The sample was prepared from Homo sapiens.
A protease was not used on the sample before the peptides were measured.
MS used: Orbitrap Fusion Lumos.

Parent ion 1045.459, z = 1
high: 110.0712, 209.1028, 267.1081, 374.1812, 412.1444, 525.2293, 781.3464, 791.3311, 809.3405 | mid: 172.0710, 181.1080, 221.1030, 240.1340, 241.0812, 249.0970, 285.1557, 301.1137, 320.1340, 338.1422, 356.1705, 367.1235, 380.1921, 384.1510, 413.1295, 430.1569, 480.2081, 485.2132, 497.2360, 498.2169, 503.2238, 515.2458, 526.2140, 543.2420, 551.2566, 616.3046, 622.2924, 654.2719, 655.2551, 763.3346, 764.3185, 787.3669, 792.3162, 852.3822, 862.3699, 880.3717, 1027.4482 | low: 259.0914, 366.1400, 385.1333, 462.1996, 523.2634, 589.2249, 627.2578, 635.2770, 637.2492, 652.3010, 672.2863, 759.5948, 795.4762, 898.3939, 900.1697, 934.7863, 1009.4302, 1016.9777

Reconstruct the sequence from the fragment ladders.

The neutral mass of the precursor (m/z 1045.459, 1+) is 1044.452 Da.

The y-ion series, read from the C-terminus, with a start of 19.018 (water plus a proton):
y(n) 374.1812: +355.1634 = unidentified residues
y(n) 503.2238: +129.0426 = E
y(n) 616.3046: +113.0808 = L/I
y(n) 787.3669: +171.0623 = perhaps G + N (order unknown)
From: last y ion; to: whole peptide (MH+); difference: 258.09 = a mass that would fit E + E

b series from the N-terminal end, starting value H+ (1.007):
b2 259.0914: +258.0841 = a mass that would fit E + E
b4 430.1569: +171.0655 = perhaps G + N (order unknown)
b5 543.2420: +113.0851 = L/I
b6 672.2863: +129.0443 = E
b7 809.3405: +137.0542 = H
b8 880.3717: +71.0312 = A
Going from the last b ion to the whole peptide (MH+ minus water): 147.08 = F

Result: [258.0841][171.0655]LEHAF, incomplete where a mass is shown. L stands for leucine or isoleucine, which have the same mass.

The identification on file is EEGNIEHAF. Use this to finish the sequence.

258.0841: EE, 258.085 by calculation
171.0655: GN, 171.064 by calculation
The peptide's calculated mass is 1044.451 Da.

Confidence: 99%
Peak assignments:
- 110.0712: Imm-H
- 172.0710: int GN
- 181.1080: int HA-CO
- 209.1028: int HA
- 249.0970: int EH-H2O
- 259.0914: b2
- 267.1081: int EH
- 285.1557: int GNI
- 301.1137: int EGN
- 320.1340: int EHA-H2O
- 338.1422: int EHA
- 356.1705: y3-H2O
- 374.1812: y3
- 380.1921: int IEH
- 412.1444: b4-H2O
- 413.1295: b4-NH3
- 430.1569: b4
- 485.2132: y4-H2O
- 503.2238: y4
- 515.2458: a5
- 525.2293: b5-H2O
- 526.2140: b5-NH3
- 543.2420: b5
- 616.3046: y5
- 654.2719: b6-H2O
- 655.2551: b6-NH3
- 672.2863: b6
- 781.3464: a7
- 787.3669: y7
- 791.3311: b7-H2O
- 792.3162: b7-NH3
- 809.3405: b7
- 852.3822: a8
- 862.3699: b8-H2O
- 880.3717: b8
- 898.3939: y8-H2O
- 1027.4482: precursor-H2O